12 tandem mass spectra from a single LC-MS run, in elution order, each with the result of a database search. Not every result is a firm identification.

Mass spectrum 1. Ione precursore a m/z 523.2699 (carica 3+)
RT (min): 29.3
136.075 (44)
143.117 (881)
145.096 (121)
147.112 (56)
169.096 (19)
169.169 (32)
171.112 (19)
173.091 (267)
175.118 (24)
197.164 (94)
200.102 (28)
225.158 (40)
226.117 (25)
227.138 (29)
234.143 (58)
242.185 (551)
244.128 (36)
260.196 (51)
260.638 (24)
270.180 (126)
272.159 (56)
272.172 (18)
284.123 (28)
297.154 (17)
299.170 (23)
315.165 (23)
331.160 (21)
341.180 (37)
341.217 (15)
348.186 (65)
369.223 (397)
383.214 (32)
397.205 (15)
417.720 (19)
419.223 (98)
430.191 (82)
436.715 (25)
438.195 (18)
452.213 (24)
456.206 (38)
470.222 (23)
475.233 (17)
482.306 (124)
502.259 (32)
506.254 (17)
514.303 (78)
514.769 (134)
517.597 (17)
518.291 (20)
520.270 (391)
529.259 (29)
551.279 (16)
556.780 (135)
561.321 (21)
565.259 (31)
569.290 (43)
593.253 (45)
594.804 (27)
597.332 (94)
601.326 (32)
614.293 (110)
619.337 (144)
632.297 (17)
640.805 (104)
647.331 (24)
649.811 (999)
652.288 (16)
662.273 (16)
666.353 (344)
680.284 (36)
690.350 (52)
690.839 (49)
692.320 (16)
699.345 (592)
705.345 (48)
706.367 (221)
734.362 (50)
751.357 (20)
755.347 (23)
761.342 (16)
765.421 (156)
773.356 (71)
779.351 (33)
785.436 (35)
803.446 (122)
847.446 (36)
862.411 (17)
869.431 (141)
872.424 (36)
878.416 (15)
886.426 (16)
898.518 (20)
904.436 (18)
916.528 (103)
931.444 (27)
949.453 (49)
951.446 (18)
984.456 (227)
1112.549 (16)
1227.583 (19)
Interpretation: [Carbamidomethyl]-IVADKDYSVTANSK
Probability correct: 85%
Runners-up: other - 15%
Calculated mass: 1566.7890 Da
Protein: L-lactate dehydrogenase B chain (LDHB, P07195)
Assignments: 136.075 = Imm-Y, 143.117 = a1, 145.096 = int TA-28, 147.112 = y1, 171.112 = b1, 173.091 = int TA, 234.143 = y2, 242.185 = a2, 244.128 = int DK, 260.638 = y5^2+, 270.180 = b2, 272.159 = int VTA, 315.165 = int ADK, 331.160 = y3-17, 341.180 = b6-18^2+, 341.217 = b3, 348.186 = y3, 419.223 = y4, 430.191 = int ADKD, 475.233 = b8^2+, 502.259 = y5-18, 517.597 = precursor-17^3+, 520.270 = y5, 556.780 = y10^2+, 601.326 = y6-18, 614.293 = y11^2+, 619.337 = y6, 640.805 = y12-18^2+, 649.811 = y12^2+, 690.839 = y13-17^2+, 699.345 = y13^2+, 706.367 = y7, 869.431 = y8, 931.444 = b8-18, 949.453 = b8, 984.456 = y9, 1112.549 = y10, 1227.583 = y11

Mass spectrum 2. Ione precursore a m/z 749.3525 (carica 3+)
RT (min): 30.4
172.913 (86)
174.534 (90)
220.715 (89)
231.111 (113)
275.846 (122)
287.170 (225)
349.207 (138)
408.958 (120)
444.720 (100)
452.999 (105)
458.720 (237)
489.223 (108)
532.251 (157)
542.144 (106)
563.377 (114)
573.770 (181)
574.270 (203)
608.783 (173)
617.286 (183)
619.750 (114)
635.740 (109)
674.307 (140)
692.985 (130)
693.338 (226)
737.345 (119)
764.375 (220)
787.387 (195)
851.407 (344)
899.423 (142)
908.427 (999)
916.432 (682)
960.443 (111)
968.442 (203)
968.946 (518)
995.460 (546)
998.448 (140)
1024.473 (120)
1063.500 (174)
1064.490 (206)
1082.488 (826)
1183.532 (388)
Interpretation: [Carbamidomethyl]-TKSENGLEFTSSGSANTETTK
Probability correct: 45%
Runners-up: TK[Carbamidomethyl]SENGLEFTSSGSANTETTK - 20%; other - 35%
Assignments for the first candidate: 287.170 = b2, 349.207 = y3, 458.720 = b8^2+, 489.223 = y10-18^2+, 532.251 = b9^2+, 573.770 = b10-18^2+, 574.270 = b10-17^2+, 617.286 = b5, 674.307 = b6, 693.338 = y6, 764.375 = y7, 787.387 = b7, 851.407 = y8, 908.427 = y9, 916.432 = b8, 995.460 = y10, 1063.500 = b9, 1064.490 = y11-18, 1082.488 = y11, 1183.532 = y12

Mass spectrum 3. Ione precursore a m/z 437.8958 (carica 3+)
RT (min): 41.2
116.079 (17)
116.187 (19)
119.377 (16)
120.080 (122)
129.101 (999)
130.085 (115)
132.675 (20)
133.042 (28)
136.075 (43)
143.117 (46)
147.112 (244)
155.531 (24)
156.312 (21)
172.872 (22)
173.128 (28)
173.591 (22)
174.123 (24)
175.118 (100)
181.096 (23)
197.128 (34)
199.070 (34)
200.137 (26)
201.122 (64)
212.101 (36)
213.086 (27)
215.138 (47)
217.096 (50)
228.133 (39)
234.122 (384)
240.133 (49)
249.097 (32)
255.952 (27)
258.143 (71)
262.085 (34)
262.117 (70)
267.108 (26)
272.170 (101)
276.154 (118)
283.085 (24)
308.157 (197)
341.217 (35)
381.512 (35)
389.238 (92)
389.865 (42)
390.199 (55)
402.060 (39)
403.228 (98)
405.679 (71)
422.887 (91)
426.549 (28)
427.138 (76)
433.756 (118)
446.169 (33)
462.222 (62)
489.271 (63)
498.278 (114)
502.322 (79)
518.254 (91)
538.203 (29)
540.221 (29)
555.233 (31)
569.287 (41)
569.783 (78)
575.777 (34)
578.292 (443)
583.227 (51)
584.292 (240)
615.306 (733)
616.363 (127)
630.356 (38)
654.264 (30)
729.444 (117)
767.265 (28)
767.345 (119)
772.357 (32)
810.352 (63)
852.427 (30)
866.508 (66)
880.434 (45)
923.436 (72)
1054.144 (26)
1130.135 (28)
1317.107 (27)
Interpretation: [Carbamidomethyl]-VC[Carbamidomethyl]EHLNLLEK
Probability correct: 85%
Runners-up: other - 15%
Calculated mass: 1310.6653 Da
Assignments: 129.101 = a1, 130.085 = y1-17, 133.042 = Imm-C(cam), 147.112 = y1, 200.137 = int LN-28, 228.133 = int LN, 249.097 = int EH-18, 258.143 = y2-18, 267.108 = int EH, 276.154 = y2, 341.217 = int LNL, 389.238 = y3, 405.679 = b6^2+, 427.138 = int C[Carbamidomethyl]EH, 433.756 = y7^2+, 446.169 = b3, 462.222 = b7^2+, 489.271 = y8-18^2+, 498.278 = y8^2+, 502.322 = y4, 540.221 = int C[Carbamidomethyl]EHL, 555.233 = a4, 569.287 = y9-18^2+, 569.783 = y9-17^2+, 578.292 = y9^2+, 583.227 = b4, 616.363 = y5, 729.444 = y6, 810.352 = b6, 866.508 = y7, 923.436 = b7

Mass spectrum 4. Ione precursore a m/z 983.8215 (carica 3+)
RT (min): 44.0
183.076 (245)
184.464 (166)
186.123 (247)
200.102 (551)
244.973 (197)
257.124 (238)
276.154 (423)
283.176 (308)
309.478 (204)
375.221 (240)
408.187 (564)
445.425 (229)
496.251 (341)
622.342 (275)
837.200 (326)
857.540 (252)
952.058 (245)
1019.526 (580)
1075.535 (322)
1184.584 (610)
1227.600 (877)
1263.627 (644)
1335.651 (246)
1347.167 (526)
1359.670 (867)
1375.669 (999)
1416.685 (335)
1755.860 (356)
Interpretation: AQGPAASAEEPK[Carbamidomethyl]PVEAPAANSDQTVTVKE
Probability correct: 30%
Runners-up: AQGPAASAEEPKPVE[Carbamidomethyl]APAANSDQTVTVKE - 5%; other - 65%
Assignments for the first candidate: 183.076 = b2-17, 200.102 = b2, 257.124 = b3, 276.154 = y2, 283.176 = int PK[Carbamidomethyl], 375.221 = y3, 408.187 = b5-17, 496.251 = b6, 1019.526 = y19^2+, 1075.535 = y20-17^2+, 1227.600 = y23^2+, 1347.167 = y26^2+, 1359.670 = y13, 1375.669 = y27^2+, 1755.860 = y17

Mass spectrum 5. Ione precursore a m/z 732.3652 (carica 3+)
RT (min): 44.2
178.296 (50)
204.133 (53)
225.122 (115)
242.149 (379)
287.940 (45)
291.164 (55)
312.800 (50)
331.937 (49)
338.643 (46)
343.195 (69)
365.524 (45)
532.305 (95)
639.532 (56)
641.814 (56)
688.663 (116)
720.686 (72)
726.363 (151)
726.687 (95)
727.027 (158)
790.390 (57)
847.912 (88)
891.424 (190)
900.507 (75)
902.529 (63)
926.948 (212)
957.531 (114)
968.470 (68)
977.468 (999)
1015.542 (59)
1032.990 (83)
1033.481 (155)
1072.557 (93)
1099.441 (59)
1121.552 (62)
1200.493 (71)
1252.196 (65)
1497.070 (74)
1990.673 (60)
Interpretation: unknown

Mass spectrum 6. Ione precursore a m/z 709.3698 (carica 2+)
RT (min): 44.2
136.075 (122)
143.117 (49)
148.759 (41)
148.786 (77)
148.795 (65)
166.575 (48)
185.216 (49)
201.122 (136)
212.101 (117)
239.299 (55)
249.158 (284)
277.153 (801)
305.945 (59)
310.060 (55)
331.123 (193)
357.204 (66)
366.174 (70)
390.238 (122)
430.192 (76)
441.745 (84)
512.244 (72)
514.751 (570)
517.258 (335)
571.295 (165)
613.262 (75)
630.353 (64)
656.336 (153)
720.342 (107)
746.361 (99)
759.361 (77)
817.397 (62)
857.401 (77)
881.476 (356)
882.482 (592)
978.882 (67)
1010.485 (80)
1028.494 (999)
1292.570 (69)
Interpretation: YLIPNATQPE[Carbamidomethyl]SK
Probability correct: 35%
Runners-up: other - 65%
Assignments: 136.075 = Imm-Y, 212.101 = int PN, 249.158 = a2, 277.153 = b2, 390.238 = b3, 512.244 = int PNATQ, 514.751 = y9^2+, 517.258 = y4, 571.295 = y10^2+, 746.361 = y6, 817.397 = y7, 1010.485 = y9-18, 1028.494 = y9

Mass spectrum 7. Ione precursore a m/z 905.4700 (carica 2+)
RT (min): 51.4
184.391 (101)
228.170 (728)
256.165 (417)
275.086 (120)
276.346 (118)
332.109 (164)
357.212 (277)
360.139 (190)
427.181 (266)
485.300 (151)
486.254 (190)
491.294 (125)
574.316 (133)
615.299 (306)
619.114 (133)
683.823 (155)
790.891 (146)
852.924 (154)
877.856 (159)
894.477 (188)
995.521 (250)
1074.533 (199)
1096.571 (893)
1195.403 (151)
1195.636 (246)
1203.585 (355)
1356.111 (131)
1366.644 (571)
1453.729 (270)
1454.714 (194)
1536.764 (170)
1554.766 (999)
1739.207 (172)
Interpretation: [Carbamidomethyl]-VVTEEVTTTTTTITEK
Probability correct: 35%
Runners-up: other - 65%
Assignments: 228.170 = a2, 256.165 = b2, 357.212 = b3, 360.139 = int TEE, 486.254 = b4, 615.299 = b5, 894.477 = y8, 995.521 = y9, 1096.571 = y10, 1195.636 = y11, 1453.729 = y13, 1536.764 = y14-18, 1554.766 = y14

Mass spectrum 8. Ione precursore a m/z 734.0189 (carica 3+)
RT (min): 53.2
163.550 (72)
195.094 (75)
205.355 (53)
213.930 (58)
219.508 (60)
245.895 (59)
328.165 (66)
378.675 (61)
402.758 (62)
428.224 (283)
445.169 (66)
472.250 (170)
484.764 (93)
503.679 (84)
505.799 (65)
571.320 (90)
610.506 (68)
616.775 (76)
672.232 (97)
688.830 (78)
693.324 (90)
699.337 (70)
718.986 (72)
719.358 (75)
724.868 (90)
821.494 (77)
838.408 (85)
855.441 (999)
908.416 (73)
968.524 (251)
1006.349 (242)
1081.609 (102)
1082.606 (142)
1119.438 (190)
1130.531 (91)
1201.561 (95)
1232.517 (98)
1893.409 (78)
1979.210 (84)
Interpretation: NTNDAN[Deamidated]SC[Carbamidomethyl]QIIIPQNQVNR
Probability correct: 60%
Runners-up: NTNDANSC[Carbamidomethyl]Q[Deamidated]IIIPQNQVNR - 10%; N[Deamidated]TNDANSC[Carbamidomethyl]QIIIPQNQVNR - 10%; NTN[Deamidated]DANSC[Carbamidomethyl]QIIIPQNQVNR - 5%; other - 15%
Assignments for the first candidate: 428.224 = y7^2+, 445.169 = b4, 484.764 = y8^2+, 838.408 = y7-17, 855.441 = y7, 968.524 = y8, 1006.349 = b9, 1081.609 = y9, 1119.438 = b10, 1232.517 = b11

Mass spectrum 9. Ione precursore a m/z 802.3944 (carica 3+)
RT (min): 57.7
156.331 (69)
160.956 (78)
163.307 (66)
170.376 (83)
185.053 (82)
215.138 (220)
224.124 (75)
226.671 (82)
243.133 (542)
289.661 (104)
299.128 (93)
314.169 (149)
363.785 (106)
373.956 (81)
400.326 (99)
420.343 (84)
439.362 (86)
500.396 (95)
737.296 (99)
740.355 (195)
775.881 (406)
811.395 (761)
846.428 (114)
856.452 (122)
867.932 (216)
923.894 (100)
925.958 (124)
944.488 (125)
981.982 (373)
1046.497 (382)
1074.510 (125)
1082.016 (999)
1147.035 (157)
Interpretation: LEAENNLAAYRQE[Carbamidomethyl]ADEATLAR
Probability correct: 35%
Runners-up: other - 65%
Assignments: 215.138 = a2, 243.133 = b2, 314.169 = b3, 740.355 = y12^2+, 775.881 = y13^2+, 811.395 = y14^2+, 846.428 = y8, 867.932 = y15^2+, 981.982 = y17^2+, 1046.497 = y18^2+, 1082.016 = y19^2+

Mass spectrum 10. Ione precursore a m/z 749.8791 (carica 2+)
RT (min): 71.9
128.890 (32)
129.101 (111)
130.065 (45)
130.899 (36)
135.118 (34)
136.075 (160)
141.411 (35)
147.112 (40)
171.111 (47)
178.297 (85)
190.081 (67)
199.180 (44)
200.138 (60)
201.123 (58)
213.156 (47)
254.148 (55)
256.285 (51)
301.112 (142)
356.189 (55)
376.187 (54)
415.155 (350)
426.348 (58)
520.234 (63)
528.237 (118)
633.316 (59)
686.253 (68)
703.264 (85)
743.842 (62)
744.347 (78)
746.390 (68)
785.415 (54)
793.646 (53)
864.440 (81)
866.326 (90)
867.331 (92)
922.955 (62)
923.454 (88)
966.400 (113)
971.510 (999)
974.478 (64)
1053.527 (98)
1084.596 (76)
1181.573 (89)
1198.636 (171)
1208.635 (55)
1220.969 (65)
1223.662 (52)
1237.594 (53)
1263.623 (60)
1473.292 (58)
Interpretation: [Carbamidomethyl]-DQNLPQILEESR
Probability correct: 70%
Runners-up: other - 30%
Assignments: 301.112 = b2, 356.189 = int QNL, 415.155 = b3, 520.234 = y4, 528.237 = b4, 633.316 = y5, 971.510 = y8, 1084.596 = y9, 1198.636 = y10, 1237.594 = b10

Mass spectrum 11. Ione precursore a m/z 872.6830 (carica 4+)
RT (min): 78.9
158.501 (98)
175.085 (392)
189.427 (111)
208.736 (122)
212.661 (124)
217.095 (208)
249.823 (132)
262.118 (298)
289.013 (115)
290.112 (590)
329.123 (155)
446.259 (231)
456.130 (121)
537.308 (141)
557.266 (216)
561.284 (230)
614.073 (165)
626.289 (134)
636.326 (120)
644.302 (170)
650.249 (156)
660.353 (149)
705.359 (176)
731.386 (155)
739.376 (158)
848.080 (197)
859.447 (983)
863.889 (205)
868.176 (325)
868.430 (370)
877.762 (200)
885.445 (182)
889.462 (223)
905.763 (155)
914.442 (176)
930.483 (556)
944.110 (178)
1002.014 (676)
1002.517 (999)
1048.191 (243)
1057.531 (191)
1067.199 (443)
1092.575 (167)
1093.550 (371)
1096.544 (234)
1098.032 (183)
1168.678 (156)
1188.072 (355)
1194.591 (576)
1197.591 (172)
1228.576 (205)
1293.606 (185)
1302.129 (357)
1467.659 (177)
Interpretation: W[Oxidation]SGPLSLQEVDEQPQHPLHVTYAGAAVDELGK
Probability correct: 75%
Runners-up: other - 25%
Assignments: 175.085 = a1, 262.118 = a2, 290.112 = b2, 329.123 = b3-18, 446.259 = y4, 557.266 = b5, 561.284 = y5, 626.289 = b6-18, 644.302 = b6, 660.353 = y6, 731.386 = y7, 739.376 = b7-18, 859.447 = y9, 868.176 = precursor-18^4+, 868.430 = y24^3+, 885.445 = b8, 889.462 = y17^2+, 930.483 = y10, 1002.014 = y19^2+, 1002.517 = y19^2+ isotope, 1057.531 = y20-17^2+, 1093.550 = y11, 1098.032 = b19^2+, 1188.072 = y22^2+, 1194.591 = y12, 1228.576 = b11, 1293.606 = y24-17^2+, 1302.129 = y24^2+, 1467.659 = b13-18

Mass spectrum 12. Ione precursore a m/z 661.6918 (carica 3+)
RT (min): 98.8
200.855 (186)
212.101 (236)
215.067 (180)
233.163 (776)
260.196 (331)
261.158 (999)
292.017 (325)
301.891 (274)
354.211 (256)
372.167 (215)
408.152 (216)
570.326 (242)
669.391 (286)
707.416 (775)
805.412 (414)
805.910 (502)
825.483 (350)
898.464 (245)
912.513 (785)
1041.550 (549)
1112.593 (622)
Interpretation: FLIPNASQAESK[Formyl]VFYLK
Probability correct: 90%
Calculated mass: 1982.0513 Da
Protein: 14-3-3 protein zeta/delta (YWHAZ, P63104)
Assignments: 212.101 = int PN, 233.163 = a2, 260.196 = y2, 261.158 = b2, 570.326 = y4, 669.391 = y5, 805.412 = y14^2+, 805.910 = y14^2+ isotope, 825.483 = y6, 912.513 = y7, 1041.550 = y8, 1112.593 = y9

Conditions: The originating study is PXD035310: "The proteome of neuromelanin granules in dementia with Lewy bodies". Derived from Homo sapiens. Exploratory study of the proteome of neuromelanin granules and the surrounding substantia nigra tissue, isolated by laser microdissection from post-mortem brains of dementia with Lewy bodies cases and healthy controls. Global label-free data-dependent proteomics was validated by targeted parallel reaction monitoring. The digestion used trypsin. The instrument was Orbitrap Fusion Lumos, and the fragmentation method was HCD.